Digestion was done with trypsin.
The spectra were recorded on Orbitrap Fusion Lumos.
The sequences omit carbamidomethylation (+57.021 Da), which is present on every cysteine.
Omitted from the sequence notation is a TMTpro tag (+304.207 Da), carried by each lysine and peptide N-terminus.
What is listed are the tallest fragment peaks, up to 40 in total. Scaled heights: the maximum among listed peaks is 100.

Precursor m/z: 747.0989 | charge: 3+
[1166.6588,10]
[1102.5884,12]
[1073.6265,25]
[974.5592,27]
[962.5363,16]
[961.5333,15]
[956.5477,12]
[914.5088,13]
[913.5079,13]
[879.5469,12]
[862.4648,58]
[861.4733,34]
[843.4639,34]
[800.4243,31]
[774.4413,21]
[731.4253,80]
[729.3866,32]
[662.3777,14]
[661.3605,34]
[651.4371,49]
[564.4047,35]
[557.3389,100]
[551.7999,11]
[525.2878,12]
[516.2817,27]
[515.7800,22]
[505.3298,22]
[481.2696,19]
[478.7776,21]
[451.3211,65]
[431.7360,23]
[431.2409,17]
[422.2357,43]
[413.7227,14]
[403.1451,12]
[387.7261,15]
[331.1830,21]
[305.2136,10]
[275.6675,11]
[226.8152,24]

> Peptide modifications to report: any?
No reportable modification.

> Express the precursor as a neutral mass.
(m/z − 1.00728) × 3 = 2238.275 Da.

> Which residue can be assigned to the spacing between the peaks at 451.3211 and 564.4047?
The interval measures 113.0836 and matches leucine or isoleucine (L/I), residue mass 113.0841.

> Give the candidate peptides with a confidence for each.
NNQLSLVTGEDLSLK - confident

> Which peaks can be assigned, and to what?
* 305.2136 = tag ion
* 403.1451 = int(TGED)
* 451.3211 = y1
* 564.4047 = y2
* 651.4371 = y3
* 661.3605 = b3
* 774.4413 = b4
* 843.4639 = b5-H2O
* 861.4733 = b5
* 879.5469 = y5
* 956.5477 = b6-H2O
* 974.5592 = b6
* 1073.6265 = b7
* 1166.6588 = y8

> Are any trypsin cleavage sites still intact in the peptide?
None.

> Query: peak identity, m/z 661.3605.
At m/z 661.3605 the ion is b3, which denotes the first 3 residues (NNQ), charge 1+.

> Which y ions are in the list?
y1, y2, y3, y5 and y8.

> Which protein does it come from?
Uncharacterized protein (Bd2035, Q6MLH5), residues 237 to 251.